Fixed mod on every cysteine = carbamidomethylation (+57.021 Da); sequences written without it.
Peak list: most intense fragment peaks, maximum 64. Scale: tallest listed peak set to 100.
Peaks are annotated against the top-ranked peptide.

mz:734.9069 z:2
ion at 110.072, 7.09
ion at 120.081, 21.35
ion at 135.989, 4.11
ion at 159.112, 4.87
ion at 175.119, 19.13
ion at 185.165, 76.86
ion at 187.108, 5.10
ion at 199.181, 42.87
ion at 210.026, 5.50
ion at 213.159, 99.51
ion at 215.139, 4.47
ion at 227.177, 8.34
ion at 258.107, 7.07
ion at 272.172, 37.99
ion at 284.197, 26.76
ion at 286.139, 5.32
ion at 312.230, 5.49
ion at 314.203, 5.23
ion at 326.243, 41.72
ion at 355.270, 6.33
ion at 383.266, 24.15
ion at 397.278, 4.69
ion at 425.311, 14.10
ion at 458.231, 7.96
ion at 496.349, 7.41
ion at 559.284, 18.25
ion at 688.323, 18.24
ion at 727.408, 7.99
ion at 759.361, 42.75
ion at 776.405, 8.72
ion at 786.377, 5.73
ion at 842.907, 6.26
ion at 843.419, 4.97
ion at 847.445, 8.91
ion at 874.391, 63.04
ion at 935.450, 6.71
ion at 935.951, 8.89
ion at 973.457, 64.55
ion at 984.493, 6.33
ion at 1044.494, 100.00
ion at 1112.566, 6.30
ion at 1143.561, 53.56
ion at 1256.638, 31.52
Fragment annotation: 175.119 y1 +R; 272.172 y2 +P; 458.231 y4 +GE; 559.284 y5 +T; 688.323 y6 +E; 759.361 y7 +A; 874.391 y8 +D; 973.457 y9 +V; 1044.494 y10 +A; 1143.561 y11 +V; 1256.638 y12 +I; 213.159 b2 +LV; 326.243 b3 +I; 425.311 b4 +V; 496.349 b5 +A; 185.165 a2; 284.197 IVA internal; 286.139 AVD internal; 312.230 VIV internal; 383.266 VIVA internal
Assignment: LVIVAVDAETGEPR
Confidence: very strong, 99%
PTMs: none
Precursor error: +4.0 ppm
Intensity explained: 79%
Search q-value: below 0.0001
From protein: Patatin-like phospholipase (RAM_01250, A0A9R0U5P3)
Protein positions: 131-144

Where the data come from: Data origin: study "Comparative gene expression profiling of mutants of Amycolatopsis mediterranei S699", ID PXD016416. Species of origin: Amycolatopsis mediterranei S699. Sample details: material: cells. The sample was digested using trypsin. Acquired on Q Exactive.